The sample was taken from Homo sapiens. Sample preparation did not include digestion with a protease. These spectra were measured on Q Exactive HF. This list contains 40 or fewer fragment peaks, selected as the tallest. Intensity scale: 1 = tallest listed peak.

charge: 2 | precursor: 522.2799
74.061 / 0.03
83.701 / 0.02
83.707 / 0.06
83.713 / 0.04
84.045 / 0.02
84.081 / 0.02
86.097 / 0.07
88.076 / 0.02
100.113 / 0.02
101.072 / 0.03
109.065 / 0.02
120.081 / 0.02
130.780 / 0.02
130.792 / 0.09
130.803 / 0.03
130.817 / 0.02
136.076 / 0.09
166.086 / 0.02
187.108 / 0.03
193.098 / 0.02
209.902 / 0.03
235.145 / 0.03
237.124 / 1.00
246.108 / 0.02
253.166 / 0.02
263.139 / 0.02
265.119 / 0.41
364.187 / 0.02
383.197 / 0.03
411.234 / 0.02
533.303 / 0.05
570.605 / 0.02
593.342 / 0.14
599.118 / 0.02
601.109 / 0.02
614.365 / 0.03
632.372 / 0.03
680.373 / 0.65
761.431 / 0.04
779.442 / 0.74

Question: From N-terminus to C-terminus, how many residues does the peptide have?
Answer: 9 residues in total.

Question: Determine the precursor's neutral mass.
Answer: In daltons, 1042.545, from (m/z − 1.00728) × 2.

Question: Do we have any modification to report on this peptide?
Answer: No, none.

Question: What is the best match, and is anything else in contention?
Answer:
1. TYVSGTLRF: 0.99

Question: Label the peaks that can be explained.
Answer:
  166.09 y1+
  593.34 y5+
  680.37 y6+
  779.44 y7+
  265.12 b2+
  364.19 b3+
  761.43 y7-H2O+
  74.06 a1+
  237.12 a2+
  187.11 VS internal
  235.15 YV-CO internal
  246.11 SGT internal
  263.14 YV internal
  86.10 Imm-L/I
  120.08 Imm-F
  136.08 Imm-Y

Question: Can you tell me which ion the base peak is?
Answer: What appears at m/z 237.124 is a2+, namely the first 2 residues (TY), charge 1+, minus CO.

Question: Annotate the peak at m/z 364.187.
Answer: At m/z 364.187: b3+, corresponding to the first 3 residues (TYV), charge 1+.

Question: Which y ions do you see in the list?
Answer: y1, y5, y6 and y7.